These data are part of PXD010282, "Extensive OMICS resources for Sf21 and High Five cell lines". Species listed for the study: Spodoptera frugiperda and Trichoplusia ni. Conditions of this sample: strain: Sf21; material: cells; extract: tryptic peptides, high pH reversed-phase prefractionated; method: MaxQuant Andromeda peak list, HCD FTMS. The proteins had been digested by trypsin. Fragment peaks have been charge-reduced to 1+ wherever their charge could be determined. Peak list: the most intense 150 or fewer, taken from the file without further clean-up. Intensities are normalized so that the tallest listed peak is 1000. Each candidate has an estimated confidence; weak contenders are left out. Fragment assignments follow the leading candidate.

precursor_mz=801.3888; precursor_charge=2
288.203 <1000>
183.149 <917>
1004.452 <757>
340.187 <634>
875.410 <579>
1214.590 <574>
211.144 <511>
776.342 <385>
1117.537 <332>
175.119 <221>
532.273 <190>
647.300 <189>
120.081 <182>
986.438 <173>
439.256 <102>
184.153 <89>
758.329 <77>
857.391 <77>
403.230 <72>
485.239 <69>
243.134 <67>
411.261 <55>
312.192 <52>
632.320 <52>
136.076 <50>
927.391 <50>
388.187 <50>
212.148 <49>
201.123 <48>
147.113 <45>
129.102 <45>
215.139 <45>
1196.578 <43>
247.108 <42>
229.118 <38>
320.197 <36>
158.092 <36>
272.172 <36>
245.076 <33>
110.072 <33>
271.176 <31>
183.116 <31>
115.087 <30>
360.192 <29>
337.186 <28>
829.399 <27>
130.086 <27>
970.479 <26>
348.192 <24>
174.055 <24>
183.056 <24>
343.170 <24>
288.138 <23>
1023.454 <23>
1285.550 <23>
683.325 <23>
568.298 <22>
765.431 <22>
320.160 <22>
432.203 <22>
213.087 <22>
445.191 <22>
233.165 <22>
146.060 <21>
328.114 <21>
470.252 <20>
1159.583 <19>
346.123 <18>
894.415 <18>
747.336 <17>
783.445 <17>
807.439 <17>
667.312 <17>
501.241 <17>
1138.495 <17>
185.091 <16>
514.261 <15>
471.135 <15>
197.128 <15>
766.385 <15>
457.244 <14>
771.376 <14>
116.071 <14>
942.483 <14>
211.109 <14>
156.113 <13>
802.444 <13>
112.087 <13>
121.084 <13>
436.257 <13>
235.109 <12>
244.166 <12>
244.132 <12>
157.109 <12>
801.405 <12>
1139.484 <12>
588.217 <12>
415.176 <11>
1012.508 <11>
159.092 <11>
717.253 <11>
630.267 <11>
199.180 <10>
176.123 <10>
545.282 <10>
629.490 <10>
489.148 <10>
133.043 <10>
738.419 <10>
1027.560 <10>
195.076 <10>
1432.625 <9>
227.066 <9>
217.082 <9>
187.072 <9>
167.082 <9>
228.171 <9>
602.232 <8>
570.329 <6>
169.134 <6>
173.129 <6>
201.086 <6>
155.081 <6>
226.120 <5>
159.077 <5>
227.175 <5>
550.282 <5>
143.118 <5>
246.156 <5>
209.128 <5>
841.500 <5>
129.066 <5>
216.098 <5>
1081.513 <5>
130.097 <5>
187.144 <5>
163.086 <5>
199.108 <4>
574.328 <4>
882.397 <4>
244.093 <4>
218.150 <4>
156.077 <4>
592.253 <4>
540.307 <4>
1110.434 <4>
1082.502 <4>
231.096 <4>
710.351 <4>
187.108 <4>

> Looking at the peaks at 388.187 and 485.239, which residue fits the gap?
That is a gap of 97.052, so it matches proline (P) (residue mass 97.053).

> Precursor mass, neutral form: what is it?
1600.763 Da, where the mass equals 2 times (m/z − 1.00728).

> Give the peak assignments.
- 175.12: y1 +R
- 288.20: y2 +L
- 403.23: y3 +D
- 532.27: y4 +E
- 647.30: y5 +D
- 776.34: y6 +E
- 875.41: y7 +V
- 1004.45: y8 +E
- 1117.54: y9 +L
- 1214.59: y10 +P
- 388.19: b3 +(pyro)-QYI
- 485.24: b4 +P
- 157.11: y1-H2O
- 158.09: y1-NH3
- 271.18: y2-NH3
- 514.26: y4-H2O
- 630.27: y5-NH3
- 758.33: y6-H2O
- 986.44: y8-H2O
- 1196.58: y10-H2O
- 247.11: a2
- 360.19: a3
- 457.24: a4
- 183.15: int. IP-CO
- 201.12: int. EV-CO
- 211.11: int. EV-H2O
- 211.14: int. IP
- 215.14: int. LE-CO
- 217.08: int. ED-CO
- 227.07: int. ED-H2O
- 229.12: int. EV
- 243.13: int. LE
- 245.08: int. ED
- 340.19: int. PLE
- 439.26: int. PLEV
- 489.15: int. EDED
- 568.30: int. PLEVE
- 683.33: int. PLEVED
- 112.09: imm R-NH3
- 136.08: imm Y
- 176.12: y1 iso1
- 184.15: int. IP-CO iso1
- 212.15: int. IP iso1

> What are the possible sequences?
(pyro)-QYIPLEVEDEDLR, almost certain, 99%

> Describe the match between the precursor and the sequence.
The calculated m/z is 801.3883, so the error is +0.6 ppm.